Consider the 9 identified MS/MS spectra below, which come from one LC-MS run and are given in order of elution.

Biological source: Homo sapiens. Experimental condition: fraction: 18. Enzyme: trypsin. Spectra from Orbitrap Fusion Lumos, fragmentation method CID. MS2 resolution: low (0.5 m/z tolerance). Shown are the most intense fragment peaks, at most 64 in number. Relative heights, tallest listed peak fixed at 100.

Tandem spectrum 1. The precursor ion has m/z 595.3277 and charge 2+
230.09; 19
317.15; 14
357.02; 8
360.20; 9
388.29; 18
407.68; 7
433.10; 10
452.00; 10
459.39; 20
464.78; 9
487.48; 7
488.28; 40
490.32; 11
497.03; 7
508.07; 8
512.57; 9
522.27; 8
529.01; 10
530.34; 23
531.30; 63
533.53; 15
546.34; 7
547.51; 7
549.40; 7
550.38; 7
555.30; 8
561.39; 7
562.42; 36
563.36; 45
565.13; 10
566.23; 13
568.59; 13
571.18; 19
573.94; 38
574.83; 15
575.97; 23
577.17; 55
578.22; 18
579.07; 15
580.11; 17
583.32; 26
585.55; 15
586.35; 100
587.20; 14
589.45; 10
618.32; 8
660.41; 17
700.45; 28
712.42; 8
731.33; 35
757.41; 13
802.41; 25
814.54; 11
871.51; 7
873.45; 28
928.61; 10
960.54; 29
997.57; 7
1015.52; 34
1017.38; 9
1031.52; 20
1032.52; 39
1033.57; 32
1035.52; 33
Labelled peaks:
- y5, 433.10
- y6 +G, 490.32
- y8 +GL, 660.41
- y9 +A, 731.33
- y10 +A, 802.41
- y11 +A, 873.45
- b1 +(+229.16)-S, 317.15
- b2 +A, 388.29
- b3 +A, 459.39
- b4 +A, 530.34
- b6 +GL, 700.45
- b7 +G, 757.41
- b8 +G, 814.54
- b9 +G, 871.51
- b10 +G, 928.61
- b11 +S, 1015.52
- b11-H2O, 997.57
- a2, 360.20
- precursor-H2O^2, 586.35
Suggested sequence: (+229.16)-SAAAGLGGGGSR
Confidence: almost certain
Next best: nothing close
PTMs: a TMT 6/10/11-plex tag on the N-terminus; Cleavages seen: 10 of 11; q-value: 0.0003; Observed mass: 1188.641 Da

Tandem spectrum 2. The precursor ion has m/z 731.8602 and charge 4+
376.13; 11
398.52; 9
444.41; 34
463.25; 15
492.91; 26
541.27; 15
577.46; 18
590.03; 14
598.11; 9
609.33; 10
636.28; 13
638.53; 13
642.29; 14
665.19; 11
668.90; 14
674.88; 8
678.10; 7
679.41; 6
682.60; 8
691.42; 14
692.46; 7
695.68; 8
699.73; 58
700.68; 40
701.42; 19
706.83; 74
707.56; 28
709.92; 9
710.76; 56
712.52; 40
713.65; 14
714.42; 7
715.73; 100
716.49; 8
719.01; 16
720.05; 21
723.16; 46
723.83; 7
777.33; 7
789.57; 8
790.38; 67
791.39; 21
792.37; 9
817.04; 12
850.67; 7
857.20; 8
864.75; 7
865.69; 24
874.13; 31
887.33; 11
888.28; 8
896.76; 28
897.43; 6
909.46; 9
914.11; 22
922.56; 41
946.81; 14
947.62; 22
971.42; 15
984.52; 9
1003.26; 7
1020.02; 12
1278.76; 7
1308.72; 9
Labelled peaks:
- y1 +K(+229.16), 376.13
- y2 +S, 463.25
- y3 +N, 577.46
- y4 +N, 691.42
- y12^2, 777.33
- y14^2 +PP, 874.13
- y15^2 +P, 922.56
- y16^2 +P, 971.42
- y17^2 +P, 1020.02
- b5, 790.38
- b6 +P, 887.33
- b6^2, 444.41
- b7 +P, 984.52
- b16^2, 946.81
- b11-H2O^2, 678.10
- y4+i, 692.46
- b5+i, 791.39
- b6+i, 888.28
Suggested sequence: (+229.16)-MGPDC(+57.02)PPPPPPPPPNNNNNNNSK(+229.16)
Confidence: almost certain
Next best: nothing close
PTMs: a TMT 6/10/11-plex tag on the N-terminus, carbamidomethylation on C5 and a TMT 6/10/11-plex tag on K23; Cleavages seen: 11 of 22; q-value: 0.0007; Observed mass: 2923.412 Da

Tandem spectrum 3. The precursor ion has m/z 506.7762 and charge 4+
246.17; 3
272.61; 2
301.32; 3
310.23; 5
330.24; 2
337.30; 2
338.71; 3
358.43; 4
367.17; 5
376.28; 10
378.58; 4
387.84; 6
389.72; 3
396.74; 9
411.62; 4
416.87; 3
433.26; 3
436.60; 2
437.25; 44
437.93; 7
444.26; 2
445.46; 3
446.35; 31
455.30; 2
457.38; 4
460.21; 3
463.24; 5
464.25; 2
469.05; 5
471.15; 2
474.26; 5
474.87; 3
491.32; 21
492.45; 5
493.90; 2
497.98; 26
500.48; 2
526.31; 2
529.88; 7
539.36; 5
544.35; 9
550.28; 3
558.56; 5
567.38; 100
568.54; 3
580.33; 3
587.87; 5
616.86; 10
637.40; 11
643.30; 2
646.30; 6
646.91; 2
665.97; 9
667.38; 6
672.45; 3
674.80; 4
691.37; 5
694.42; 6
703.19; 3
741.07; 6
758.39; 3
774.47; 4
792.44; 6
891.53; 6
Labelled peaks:
- y1 +K(+229.16), 376.28
- y2 +D, 491.32
- y8^2, 567.38
- y9^2 +V, 616.86
- y10^2 +T, 667.38
- b2 +(+229.16)-NI, 457.38
- b3 +S, 544.35
- b4 +F, 691.37
- b5 +T, 792.44
- b5^2, 396.74
- b6 +V, 891.53
- b6^2, 446.35
- b3-H2O, 526.31
- b5-H2O, 774.47
- b9-H2O^2, 637.40
- b10-H2O^2, 665.97
- y2+i, 492.45
Suggested sequence: (+229.16)-NISFTVWDVGGQDK(+229.16)
Confidence: almost certain
Next best: nothing close
PTMs: a TMT 6/10/11-plex tag on the N-terminus and a TMT 6/10/11-plex tag on K14; Cleavages seen: 7 of 13; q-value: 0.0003; Observed mass: 2023.076 Da

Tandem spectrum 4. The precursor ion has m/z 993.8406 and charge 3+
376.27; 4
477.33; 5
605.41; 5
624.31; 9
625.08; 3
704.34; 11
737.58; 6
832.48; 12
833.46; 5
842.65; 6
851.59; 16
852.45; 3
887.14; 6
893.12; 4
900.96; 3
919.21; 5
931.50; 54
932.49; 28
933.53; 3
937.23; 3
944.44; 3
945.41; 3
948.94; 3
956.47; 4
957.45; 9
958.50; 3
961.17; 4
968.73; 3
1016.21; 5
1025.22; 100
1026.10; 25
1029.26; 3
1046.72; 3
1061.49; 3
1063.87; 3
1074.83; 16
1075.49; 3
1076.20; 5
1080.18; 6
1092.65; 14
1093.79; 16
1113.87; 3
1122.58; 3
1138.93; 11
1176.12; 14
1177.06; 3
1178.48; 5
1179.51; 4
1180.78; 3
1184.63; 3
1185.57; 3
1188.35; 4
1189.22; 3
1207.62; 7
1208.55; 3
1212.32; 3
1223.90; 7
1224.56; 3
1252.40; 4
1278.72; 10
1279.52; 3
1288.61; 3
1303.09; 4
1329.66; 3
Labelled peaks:
- y1 +K(+229.16), 376.27
- y2 +T, 477.33
- y3 +F, 624.31
- y4 +L, 737.58
- y7 +PEE, 1092.65
- y8 +D, 1207.62
- y9 +A, 1278.72
- y16^2, 1025.22
- y17^2 +V, 1074.83
- y18^2 +Q, 1138.93
- y19^2 +V, 1188.35
- b6, 605.41
- b7 +V, 704.34
- b8 +Q, 832.48
- b9 +V, 931.50
- b16^2, 851.59
- b17^2 +A, 887.14
- b18^2 +D, 944.44
- b8+i, 833.46
- b9+i, 932.49
- y8+i, 1208.55
- y9+i, 1279.52
Suggested sequence: (+42.01)-AHSPVAVQVPGM(+15.99)QNNIADPEELFTK(+229.16)
Confidence: almost certain
Next best: nothing close
PTMs: acetylation on the N-terminus, oxidation on M12 and a TMT 6/10/11-plex tag on K25; Cleavages seen: 11 of 24; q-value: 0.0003; Observed mass: 2978.500 Da

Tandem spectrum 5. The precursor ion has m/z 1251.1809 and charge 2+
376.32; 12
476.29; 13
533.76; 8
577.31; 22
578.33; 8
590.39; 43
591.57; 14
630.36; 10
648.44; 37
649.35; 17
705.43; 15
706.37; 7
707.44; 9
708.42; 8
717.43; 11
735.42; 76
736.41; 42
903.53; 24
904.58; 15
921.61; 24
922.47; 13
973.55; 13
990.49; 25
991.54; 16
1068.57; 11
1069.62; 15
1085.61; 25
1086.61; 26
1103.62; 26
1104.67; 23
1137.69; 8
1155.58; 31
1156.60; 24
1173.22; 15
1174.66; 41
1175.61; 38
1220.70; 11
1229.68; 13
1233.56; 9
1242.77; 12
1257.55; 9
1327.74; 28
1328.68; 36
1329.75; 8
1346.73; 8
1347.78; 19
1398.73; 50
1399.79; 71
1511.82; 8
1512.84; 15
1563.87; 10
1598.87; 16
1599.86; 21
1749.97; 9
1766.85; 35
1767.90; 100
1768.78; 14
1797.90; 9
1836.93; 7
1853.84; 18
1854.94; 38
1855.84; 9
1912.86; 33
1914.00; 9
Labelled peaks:
- y1 +K(+229.16), 376.32
- y3 +TL, 590.39
- y4 +D, 705.43
- y6 +SE, 921.61
- y7 +F, 1068.57
- y8 +S, 1155.58
- y10 +AT, 1327.74
- y11 +A, 1398.73
- y12 +I, 1511.82
- y13 +S, 1598.87
- y15 +PA, 1766.85
- y16 +S, 1853.84
- b2 +(+229.16)-VF, 476.29
- b3 +T, 577.31
- b4 +A, 648.44
- b5 +S, 735.42
- b7 +PA, 903.53
- b8 +S, 990.49
- b9 +I, 1103.62
- b10 +A, 1174.66
- b12 +AT, 1346.73
- y8-H2O, 1137.69
- y15-NH3, 1749.97
- y16-NH3, 1836.93
- b4-H2O, 630.36
- b5-H2O, 717.43
- b8-NH3, 973.55
- b9-H2O, 1085.61
- b12-H2O, 1328.68
- a5, 707.44
- b3+i, 578.33
- y3+i, 591.57
- b4+i, 649.35
- y4+i, 706.37
- b5+i, 736.41
- b7+i, 904.58
- y6+i, 922.47
- b8+i, 991.54
- y8+i, 1156.60
- b10+i, 1175.61
- b12-H2O+i, 1329.75
Suggested sequence: (+229.16)-VFTASPASIAATSFSEDTLK(+229.16)
Confidence: almost certain
Next best: nothing close
PTMs: a TMT 6/10/11-plex tag on the N-terminus and a TMT 6/10/11-plex tag on K20; Cleavages seen: 14 of 19; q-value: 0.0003; Observed mass: 2500.347 Da

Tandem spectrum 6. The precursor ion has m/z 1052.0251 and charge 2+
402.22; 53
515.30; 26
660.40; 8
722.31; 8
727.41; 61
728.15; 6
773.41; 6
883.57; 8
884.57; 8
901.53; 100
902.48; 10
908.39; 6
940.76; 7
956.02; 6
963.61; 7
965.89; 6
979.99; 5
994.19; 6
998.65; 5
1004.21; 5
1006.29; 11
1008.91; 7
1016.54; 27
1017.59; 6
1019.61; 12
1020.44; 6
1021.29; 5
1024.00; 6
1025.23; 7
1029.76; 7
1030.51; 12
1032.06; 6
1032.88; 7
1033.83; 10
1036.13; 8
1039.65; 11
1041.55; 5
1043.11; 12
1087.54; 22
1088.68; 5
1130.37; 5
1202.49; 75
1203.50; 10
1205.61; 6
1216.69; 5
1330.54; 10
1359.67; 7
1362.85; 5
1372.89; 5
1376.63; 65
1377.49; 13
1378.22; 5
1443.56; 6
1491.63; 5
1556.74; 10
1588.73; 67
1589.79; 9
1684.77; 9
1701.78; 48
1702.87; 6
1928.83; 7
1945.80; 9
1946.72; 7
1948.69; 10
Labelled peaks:
- y5, 660.40
- y6 +L, 773.41
- y7 +Q, 901.53
- y9 +AD, 1087.54
- y10 +E, 1216.69
- y11 +C(+57.02), 1376.63
- y12 +D, 1491.63
- y13 +P, 1588.73
- y14 +L, 1701.78
- b2 +(+229.16)-GD, 402.22
- b3 +L, 515.30
- b5 +PD, 727.41
- b9, 1202.49
- b10 +Q, 1330.54
- b11 +L, 1443.56
- b12 +L, 1556.74
- b13 +Q, 1684.77
- b15 +MI, 1928.83
- y7-H2O, 883.57
- y8-H2O, 998.65
- y11-NH3, 1359.67
- y8 or b7, 1016.54
- precursor-H2O^2, 1043.11
- y7+i, 902.48
- y9+i, 1088.68
- b9+i, 1203.50
- y11+i, 1377.49
- y13+i, 1589.79
- y14+i, 1702.87
Suggested sequence: (+229.16)-GDLPDC(+57.02)EADQLLQMIR
Confidence: almost certain
Next best: nothing close
PTMs: a TMT 6/10/11-plex tag on the N-terminus and carbamidomethylation on C6; Cleavages seen: 12 of 15; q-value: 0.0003; Observed mass: 2102.036 Da

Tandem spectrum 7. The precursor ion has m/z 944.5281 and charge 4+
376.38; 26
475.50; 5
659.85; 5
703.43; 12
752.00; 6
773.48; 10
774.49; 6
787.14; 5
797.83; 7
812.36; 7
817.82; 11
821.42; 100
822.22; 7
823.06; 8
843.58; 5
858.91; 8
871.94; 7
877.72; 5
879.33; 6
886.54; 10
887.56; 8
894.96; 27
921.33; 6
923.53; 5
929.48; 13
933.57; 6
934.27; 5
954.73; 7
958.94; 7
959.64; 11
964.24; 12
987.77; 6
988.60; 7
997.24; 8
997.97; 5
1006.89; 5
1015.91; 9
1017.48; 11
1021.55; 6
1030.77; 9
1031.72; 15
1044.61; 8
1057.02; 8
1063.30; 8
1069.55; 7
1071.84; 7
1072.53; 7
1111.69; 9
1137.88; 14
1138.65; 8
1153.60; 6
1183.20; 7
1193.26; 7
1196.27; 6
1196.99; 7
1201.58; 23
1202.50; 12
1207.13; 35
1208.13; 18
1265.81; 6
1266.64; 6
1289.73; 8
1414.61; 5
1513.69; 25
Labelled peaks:
- y14^2, 1071.84
- y16^2 +QM, 1201.58
- y20^3, 964.24
- y24^3, 1111.69
- b5, 773.48
- b6 +L, 886.54
- b7 +M, 1017.48
- b15^2, 987.77
Suggested sequence: (+229.16)-TLAEELMQTQQMLLNK(+229.16)EEAVLELEK(+229.16)R
Confidence: highly likely
Next best: nothing close
PTMs: a TMT 6/10/11-plex tag on the N-terminus, a TMT 6/10/11-plex tag on K16 and a TMT 6/10/11-plex tag on K25; Cleavages seen: 7 of 25; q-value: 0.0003; Observed mass: 3774.083 Da

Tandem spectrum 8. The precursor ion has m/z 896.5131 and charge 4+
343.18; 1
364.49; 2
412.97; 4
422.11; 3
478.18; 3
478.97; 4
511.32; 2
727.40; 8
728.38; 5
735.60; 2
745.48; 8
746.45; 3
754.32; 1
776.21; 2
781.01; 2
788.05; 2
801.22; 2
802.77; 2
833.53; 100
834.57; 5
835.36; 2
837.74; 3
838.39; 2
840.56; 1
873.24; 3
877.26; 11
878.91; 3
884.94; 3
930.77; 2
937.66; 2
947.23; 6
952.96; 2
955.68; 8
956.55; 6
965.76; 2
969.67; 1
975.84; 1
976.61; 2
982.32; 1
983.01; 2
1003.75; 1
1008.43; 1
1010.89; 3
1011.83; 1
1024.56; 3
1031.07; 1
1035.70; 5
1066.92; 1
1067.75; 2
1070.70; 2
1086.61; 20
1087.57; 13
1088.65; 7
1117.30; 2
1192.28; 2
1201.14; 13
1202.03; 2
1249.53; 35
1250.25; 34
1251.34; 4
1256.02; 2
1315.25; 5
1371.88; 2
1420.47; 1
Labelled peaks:
- y12^2, 837.74
- y15^2 +SQM, 1010.89
- y19^2, 1201.14
- y20^2 +P, 1249.53
- y20^3, 833.53
- y21^3 +M, 877.26
- b5, 745.48
- b8 +PLM, 1086.61
- b5-H2O, 727.40
- b7-H2O, 937.66
- b7 or b16^2, 955.68
- b5-H2O+i, 728.38
- b5+i, 746.45
- b8+i, 1087.57
Suggested sequence: (+229.16)-LPAFSPLMPPAVISQMLLLDNPHK(+229.16)EPIR
Confidence: highly likely
Next best: nothing close
PTMs: a TMT 6/10/11-plex tag on the N-terminus and a TMT 6/10/11-plex tag on K24; Cleavages seen: 6 of 27; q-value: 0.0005; Observed mass: 3582.023 Da

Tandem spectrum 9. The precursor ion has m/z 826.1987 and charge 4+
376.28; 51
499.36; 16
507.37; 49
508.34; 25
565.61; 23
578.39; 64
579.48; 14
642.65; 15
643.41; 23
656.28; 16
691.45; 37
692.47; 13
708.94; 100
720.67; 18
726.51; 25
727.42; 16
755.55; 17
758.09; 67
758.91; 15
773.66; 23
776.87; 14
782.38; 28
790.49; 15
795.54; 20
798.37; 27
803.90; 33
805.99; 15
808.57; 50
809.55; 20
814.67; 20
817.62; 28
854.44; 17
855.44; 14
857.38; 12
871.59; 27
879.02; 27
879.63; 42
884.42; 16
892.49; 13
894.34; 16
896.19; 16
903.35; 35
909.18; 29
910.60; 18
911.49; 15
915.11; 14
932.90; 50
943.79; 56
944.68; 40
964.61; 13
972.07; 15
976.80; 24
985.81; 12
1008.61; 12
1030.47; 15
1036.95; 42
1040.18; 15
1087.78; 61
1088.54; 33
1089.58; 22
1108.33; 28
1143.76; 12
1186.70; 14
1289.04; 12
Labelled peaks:
- y1 +K(+229.16), 376.28
- y2 +M, 507.37
- y3 +A, 578.39
- y4 +I, 691.45
- y8^2, 565.61
- y12^2, 773.66
- b5, 726.51
- b12^2, 758.09
- b14^2 +EL, 879.02
- b16^2 +EG, 972.07
- b17^2 +E, 1036.95
- b15^2 or y15^2, 943.79
- y3+i, 579.48
- y4+i, 692.47
Suggested sequence: (+229.16)-ALQIAMC(+57.02)APVMVELEGETDPLLIAMK(+229.16)
Confidence: highly likely
Next best: nothing close
PTMs: a TMT 6/10/11-plex tag on the N-terminus, carbamidomethylation on C7 and a TMT 6/10/11-plex tag on K26; Cleavages seen: 10 of 25; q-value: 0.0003; Observed mass: 3300.766 Da